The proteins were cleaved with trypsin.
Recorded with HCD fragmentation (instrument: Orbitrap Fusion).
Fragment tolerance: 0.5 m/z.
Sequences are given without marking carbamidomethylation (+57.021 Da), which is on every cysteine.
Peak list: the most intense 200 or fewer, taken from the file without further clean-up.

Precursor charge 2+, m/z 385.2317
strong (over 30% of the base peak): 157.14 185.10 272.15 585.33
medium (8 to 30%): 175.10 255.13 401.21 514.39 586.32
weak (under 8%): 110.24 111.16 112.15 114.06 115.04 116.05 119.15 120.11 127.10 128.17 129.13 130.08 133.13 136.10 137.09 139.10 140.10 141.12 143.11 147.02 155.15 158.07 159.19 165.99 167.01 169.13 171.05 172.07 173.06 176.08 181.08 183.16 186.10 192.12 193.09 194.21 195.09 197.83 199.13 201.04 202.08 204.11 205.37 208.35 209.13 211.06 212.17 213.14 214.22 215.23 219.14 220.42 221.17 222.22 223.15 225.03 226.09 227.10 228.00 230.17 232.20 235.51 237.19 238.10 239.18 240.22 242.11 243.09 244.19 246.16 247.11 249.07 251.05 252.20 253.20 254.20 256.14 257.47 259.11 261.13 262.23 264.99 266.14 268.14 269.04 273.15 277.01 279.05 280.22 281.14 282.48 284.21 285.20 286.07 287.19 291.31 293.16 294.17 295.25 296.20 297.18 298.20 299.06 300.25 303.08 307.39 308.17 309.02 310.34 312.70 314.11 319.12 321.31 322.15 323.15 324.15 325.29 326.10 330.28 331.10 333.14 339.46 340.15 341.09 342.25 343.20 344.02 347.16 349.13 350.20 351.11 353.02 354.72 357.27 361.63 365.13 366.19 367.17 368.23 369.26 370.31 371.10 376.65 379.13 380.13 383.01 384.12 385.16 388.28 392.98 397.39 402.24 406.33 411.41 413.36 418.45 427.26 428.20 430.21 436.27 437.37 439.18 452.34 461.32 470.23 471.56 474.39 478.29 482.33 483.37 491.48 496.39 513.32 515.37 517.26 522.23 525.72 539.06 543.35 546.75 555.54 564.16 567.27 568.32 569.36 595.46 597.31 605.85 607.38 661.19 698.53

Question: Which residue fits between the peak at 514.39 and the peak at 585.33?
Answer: That is a gap of 70.94, so it matches alanine (A) (residue mass 71.04).

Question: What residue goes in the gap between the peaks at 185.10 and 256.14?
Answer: Here the gap is 71.04, a match for alanine (A) with its residue mass of 71.04.

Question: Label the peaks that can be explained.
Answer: 175.10 -> y1, 272.15 -> y2, 401.21 -> y3, 514.39 -> y4, 585.33 -> y5, 185.10 -> b2, 256.14 -> b3, 254.20 -> y2-H2O, 255.13 -> y2-NH3, 157.14 -> a2, 402.24 -> y3 isotope, 515.37 -> y4 isotope, 586.32 -> y5 isotope

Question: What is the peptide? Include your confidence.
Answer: ALAIEPR 99%